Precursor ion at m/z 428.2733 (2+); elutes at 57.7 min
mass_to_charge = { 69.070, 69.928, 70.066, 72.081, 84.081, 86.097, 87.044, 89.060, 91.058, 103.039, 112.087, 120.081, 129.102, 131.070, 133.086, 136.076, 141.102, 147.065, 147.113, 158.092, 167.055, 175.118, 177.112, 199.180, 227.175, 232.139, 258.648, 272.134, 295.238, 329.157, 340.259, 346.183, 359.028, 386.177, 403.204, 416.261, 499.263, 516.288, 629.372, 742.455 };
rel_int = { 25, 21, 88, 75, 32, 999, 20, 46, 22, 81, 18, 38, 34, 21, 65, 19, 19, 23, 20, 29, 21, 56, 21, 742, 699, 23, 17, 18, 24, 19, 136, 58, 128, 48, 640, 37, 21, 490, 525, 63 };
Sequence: ILLLGGGGR
Match confidence: high, 99%
Theoretical neutral mass: 854.5338 Da | Share of listed intensity explained: 84% | Bond coverage: 7 of 8 | Taxon: Segatella baroniae | Order not fixed by the main ion series: none
Peak assignments: Imm-L/I at 86.10 | a2 at 199.18 | b2 at 227.18 | y5 at 403.20 | y7 at 629.37 | y6 at 516.29 | b3 at 340.26 | y8 at 742.46 | y4 at 346.18 | y1 at 175.12 | y5-NH3 at 386.18 | y1-NH3 at 158.09 | y2 at 232.14 | y6-NH3 at 499.26 | y4-NH3 at 329.16 | Imm-R-NH3 at 112.09 | y3-NH3 at 272.13 | y6(2+) at 258.65

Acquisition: The sample comes from Segatella baroniae B14. Conditions of this sample: strain: B14; material: cells; medium: M2-B. The proteins underwent trypsin digestion. Fragmentation was carried out by HCD, with Q Exactive HF as the instrument.